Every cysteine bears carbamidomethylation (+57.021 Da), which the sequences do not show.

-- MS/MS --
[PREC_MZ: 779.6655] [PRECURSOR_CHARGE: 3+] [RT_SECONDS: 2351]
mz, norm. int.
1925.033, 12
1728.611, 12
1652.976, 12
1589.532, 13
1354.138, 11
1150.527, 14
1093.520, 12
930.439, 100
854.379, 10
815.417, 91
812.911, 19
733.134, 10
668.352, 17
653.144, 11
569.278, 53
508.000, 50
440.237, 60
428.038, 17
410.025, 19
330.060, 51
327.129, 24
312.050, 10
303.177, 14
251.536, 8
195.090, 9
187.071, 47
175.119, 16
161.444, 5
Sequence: DAASVHGESGM(ox)EGYDFVEHQR
Reliability: 0.99
Lower-ranked matches: nothing close
Monoisotopic mass: 2335.9764 Da; Bonds covered: 10 of 20; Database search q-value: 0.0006; Observed mass: 2335.975 Da
Peak labels: y1+ = 175.119, y2+ = 303.177, y3+ = 440.237, y4+ = 569.278, y5+ = 668.352, y6+ = 815.417, y7+ = 930.439, y8+ = 1093.520, y9+ = 1150.527, b2+ = 187.071, b4-H2O+ = 327.129, internal-HG = 195.090

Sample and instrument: Proteolysis: trypsin.